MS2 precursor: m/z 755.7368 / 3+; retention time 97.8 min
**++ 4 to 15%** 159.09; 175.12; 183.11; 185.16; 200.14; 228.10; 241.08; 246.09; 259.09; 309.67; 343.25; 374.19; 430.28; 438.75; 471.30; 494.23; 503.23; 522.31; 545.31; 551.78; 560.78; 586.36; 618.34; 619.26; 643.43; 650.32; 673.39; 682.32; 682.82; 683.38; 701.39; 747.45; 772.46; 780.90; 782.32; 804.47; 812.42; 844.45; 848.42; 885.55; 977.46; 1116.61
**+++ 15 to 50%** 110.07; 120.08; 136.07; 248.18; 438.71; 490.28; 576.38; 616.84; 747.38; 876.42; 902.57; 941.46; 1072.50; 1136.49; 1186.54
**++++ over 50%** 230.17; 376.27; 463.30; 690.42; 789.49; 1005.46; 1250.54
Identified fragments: y1 +K(tmt) = 376.27, y2 +S = 463.30, y3 +L = 576.38, y4 +N = 690.42, y5 +V = 789.49, y6 +L = 902.57, b1 +(tmt)-L = 343.25, b2 +M(ox) = 490.28, b3 +Q = 618.34, b4 +E = 747.38, b5 +E = 876.42, b6 +E = 1005.46, b7 +M = 1136.49, b8 +N = 1250.54, y4-NH3 = 673.39, y5-NH3 = 772.46, y6-NH3 = 885.55, b4-CH4SO = 683.38, b5-CH4SO = 812.42, b6-CH4SO = 941.46, b7-CH4SO = 1072.50, b8-CH4SO = 1186.54, a5 = 848.42, a6 = 977.46, EE-H2O internal = 241.08, MN internal = 246.09, EE internal = 259.09, intact tag = 230.17
Candidates, best first:
#1 (tmt)-LM(ox)QEEEMNILVNLSK(tmt) - 99%
Modified residues: a TMT 6/10/11-plex tag on the N-terminus, oxidation on M2 and a TMT 6/10/11-plex tag on K15
Calculated mass: 2264.2162 Da
Precursor mass error: -12.2 ppm
Matched intensity: 66%
Source protein: Dual specificity calcium/calmodulin-dependent 3',5'-cyclic nucleotide phosphodiesterase 1A (Pde1a, Q61481)
Observed mass: 2264.189 Da

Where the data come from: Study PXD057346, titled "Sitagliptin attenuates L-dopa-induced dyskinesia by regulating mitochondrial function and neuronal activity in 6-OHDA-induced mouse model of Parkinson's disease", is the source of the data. Sample source (organism): Mus musculus. Experimental condition: run type: fraction series; material: striatum; mixed conditions: vehicle + L-dopa and sitagliptin + L-dopa; fraction: fraction 07. For digestion, trypsin was used. The spectra come from Orbitrap Exploris 240, and fragmentation was by HCD.